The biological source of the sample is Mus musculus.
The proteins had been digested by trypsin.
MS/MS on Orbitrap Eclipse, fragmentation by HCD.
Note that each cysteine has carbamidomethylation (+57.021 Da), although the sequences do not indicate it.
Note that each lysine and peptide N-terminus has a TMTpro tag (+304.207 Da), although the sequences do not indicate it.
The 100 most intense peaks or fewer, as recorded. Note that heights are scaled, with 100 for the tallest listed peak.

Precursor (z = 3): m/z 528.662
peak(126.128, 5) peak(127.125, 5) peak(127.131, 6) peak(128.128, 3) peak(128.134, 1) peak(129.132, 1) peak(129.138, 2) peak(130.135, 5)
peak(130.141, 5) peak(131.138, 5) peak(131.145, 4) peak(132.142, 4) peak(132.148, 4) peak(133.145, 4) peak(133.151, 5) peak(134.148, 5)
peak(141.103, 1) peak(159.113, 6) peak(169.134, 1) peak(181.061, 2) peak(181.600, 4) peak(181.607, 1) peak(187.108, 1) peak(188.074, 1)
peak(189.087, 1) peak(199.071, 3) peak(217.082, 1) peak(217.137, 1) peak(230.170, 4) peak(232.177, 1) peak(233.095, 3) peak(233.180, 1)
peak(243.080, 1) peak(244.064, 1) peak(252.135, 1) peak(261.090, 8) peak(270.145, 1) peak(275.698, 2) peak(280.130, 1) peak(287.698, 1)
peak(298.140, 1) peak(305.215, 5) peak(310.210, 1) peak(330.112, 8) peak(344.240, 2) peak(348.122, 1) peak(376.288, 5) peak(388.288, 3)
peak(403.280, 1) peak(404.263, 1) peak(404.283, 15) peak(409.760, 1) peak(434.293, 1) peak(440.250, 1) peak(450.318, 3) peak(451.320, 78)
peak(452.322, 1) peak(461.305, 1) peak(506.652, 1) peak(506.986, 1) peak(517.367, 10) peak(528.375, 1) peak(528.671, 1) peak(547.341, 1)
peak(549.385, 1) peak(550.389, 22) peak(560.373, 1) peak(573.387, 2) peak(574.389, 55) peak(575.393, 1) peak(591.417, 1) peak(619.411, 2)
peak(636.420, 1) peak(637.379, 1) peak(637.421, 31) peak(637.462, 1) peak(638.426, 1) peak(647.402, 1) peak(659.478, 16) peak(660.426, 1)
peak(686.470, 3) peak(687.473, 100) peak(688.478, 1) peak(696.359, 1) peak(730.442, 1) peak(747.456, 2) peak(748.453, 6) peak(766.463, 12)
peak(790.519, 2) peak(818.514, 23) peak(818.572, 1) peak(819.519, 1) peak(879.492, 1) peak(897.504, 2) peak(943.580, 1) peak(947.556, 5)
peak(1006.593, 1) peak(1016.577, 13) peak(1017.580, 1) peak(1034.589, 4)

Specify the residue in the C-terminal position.
Lysine [K].

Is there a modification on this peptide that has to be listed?
No, nothing to report.

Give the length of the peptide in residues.
9 amino acid residues.

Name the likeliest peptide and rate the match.
VLGLMESVK
Assignment confidence: 99%
Other contenders: none close

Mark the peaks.
126.128 -> reporter | 127.125 -> reporter | 127.131 -> reporter | 128.128 -> reporter | 128.134 -> reporter | 129.132 -> reporter | 129.138 -> reporter | 130.135 -> reporter | 130.141 -> reporter | 131.138 -> reporter | 131.145 -> reporter | 132.142 -> reporter | 132.148 -> reporter | 133.145 -> reporter | 133.151 -> reporter | 134.148 -> reporter | 159.113 -> int. SV-28 | 187.108 -> int. SV | 189.087 -> int. ES-28 | 199.071 -> int. ES-18 | 217.082 -> int. ES | 233.095 -> int. ME-28 | 243.080 -> int. ME-18 | 261.090 -> int. ME | 275.698 -> y2^2 | 305.215 -> whole tag | 310.210 -> y3-18^2 | 330.112 -> int. MES-18 | 348.122 -> int. MES | 376.288 -> a1 | 404.283 -> b1 | 434.293 -> y1-17 | 440.250 -> y5-18^2 | 451.320 -> y1 | 452.322 -> y1 iso1 | 517.367 -> b2 | 550.389 -> y2 | 574.389 -> b3 | 575.393 -> b3 iso1 | 619.411 -> y3-18 | 637.421 -> y3 | 638.426 -> y3 iso1 | 659.478 -> a4 | 687.473 -> b4 | 688.478 -> b4 iso1 | 748.453 -> y4-18 | 766.463 -> y4 | 790.519 -> a5 | 818.514 -> b5 | 819.519 -> b5 iso1 | 879.492 -> y5-18 | 897.504 -> y5 | 947.556 -> b6 | 1006.593 -> a7 | 1016.577 -> b7-18 | 1017.580 -> b7-18 iso1 | 1034.589 -> b7